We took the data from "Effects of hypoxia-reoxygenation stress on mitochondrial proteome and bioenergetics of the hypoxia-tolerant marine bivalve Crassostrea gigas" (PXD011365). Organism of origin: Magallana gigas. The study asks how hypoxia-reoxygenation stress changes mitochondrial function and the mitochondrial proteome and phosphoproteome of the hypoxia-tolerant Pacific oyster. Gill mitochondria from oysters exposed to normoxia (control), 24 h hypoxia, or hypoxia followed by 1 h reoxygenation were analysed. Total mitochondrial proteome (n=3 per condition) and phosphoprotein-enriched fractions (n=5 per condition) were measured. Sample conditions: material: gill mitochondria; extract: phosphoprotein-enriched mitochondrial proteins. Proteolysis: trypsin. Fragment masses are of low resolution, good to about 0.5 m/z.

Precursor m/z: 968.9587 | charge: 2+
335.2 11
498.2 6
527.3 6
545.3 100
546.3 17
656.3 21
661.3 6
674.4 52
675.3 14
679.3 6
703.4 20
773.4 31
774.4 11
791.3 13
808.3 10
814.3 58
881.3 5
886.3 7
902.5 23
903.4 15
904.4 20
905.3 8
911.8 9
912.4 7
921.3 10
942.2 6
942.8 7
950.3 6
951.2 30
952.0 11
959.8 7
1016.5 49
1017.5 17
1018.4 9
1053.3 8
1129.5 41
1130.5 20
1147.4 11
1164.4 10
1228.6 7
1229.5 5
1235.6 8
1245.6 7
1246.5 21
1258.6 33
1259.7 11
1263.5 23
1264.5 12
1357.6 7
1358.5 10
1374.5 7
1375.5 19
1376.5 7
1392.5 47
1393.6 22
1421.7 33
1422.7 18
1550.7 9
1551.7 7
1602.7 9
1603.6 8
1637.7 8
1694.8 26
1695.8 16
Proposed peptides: {"NQGSEYELNEVEPLSTK": "firm, 99%"}
Mass error: -1.7 ppm
Share of listed intensity explained: 81%
Bonds covered: 13 of 16
Protein's organism: Magallana gigas
Measured neutral mass: 1935.903 Da
Order not shown by the fragments: P13-L14, S15-K17
Marked peaks: 335.2 -> y3, 498.2 -> b5-H2O, 527.3 -> y5-H2O, 545.3 -> y5, 546.3 -> y5 iso1, 656.3 -> y6-H2O, 661.3 -> b6-H2O, 674.4 -> y6, 675.3 -> y6 iso1, 679.3 -> b6, 773.4 -> y7, 774.4 -> y7 iso1, 791.3 -> b7-NH3, 808.3 -> b7, 902.5 -> y8, 903.4 -> y8 iso1, 904.4 -> b8-NH3, 905.3 -> b8-NH3 iso1, 911.8 -> y16^2, 921.3 -> b8, 1016.5 -> y9, 1017.5 -> y9 iso1, 1129.5 -> y10, 1130.5 -> y10 iso1, 1147.4 -> b10-NH3, 1164.4 -> b10, 1235.6 -> a11, 1245.6 -> b11-H2O, 1246.5 -> b11-NH3, 1258.6 -> y11, 1259.7 -> y11 iso1, 1263.5 -> b11, 1264.5 -> b11 iso1, 1374.5 -> b12-H2O, 1375.5 -> b12-NH3, 1376.5 -> b12-NH3 iso1, 1392.5 -> b12, 1393.6 -> b12 iso1, 1421.7 -> y12, 1422.7 -> y12 iso1, 1550.7 -> y13, 1551.7 -> y13 iso1, 1602.7 -> b14, 1603.6 -> b14 iso1, 1637.7 -> y14, 1694.8 -> y15, 1695.8 -> y15 iso1